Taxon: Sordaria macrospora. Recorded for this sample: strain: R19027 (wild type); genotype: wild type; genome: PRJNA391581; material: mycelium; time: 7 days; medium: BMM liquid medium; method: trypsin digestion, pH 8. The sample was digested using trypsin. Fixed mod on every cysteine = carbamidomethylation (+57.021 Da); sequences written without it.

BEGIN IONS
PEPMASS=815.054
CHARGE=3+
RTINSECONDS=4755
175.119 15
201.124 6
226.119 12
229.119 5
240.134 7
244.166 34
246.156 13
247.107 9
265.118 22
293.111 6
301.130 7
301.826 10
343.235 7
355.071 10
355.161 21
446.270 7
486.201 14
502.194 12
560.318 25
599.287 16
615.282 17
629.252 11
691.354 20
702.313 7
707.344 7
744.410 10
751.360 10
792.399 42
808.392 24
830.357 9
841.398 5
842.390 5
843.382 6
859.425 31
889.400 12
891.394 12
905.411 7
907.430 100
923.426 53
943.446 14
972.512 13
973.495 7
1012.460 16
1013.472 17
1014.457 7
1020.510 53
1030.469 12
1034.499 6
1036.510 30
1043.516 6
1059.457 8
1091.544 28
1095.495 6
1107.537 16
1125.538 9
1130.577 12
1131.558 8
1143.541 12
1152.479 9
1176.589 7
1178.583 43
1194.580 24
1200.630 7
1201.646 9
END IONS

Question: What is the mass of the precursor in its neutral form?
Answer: The calculation (m/z − 1.00728) × 3 returns 2442.140 Da.

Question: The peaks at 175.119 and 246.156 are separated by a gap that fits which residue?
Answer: The residue matching the gap of 71.037 is alanine (A), residue mass 71.037.

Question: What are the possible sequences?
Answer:
1. EYPQEM[Oxidation]ISTGISAIDTMNSIAR [0.90]
2. EYPQEMISTGISAIDTM[Oxidation]NSIAR [0.10]

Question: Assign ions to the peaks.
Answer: 175.119 (y1) | 246.156 (y2) | 265.118 (a2) | 293.111 (b2) | 355.161 (internal PQE) | 446.270 (y4) | 502.194 (internal PQEM[Oxidation]) | 560.318 (y5) | 615.282 (internal PQEM[Oxidation]I) | 629.252 (b5-18) | 691.354 (y6) | 702.313 (internal PQEM[Oxidation]IS) | 792.399 (y7) | 843.382 (b7-64) | 907.430 (y8) | 1020.510 (y9) | 1091.544 (y10) | 1152.479 (b10) | 1178.583 (y11)

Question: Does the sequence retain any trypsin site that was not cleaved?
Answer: No missed cleavages.

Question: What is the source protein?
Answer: Vacuolar proton pump subunit B (SMACR_06242, A0A8S8ZRD6), residues 135 to 156.

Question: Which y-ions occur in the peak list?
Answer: y1, y2, y4, y5, y6, y7, y8, y9, y10 and y11.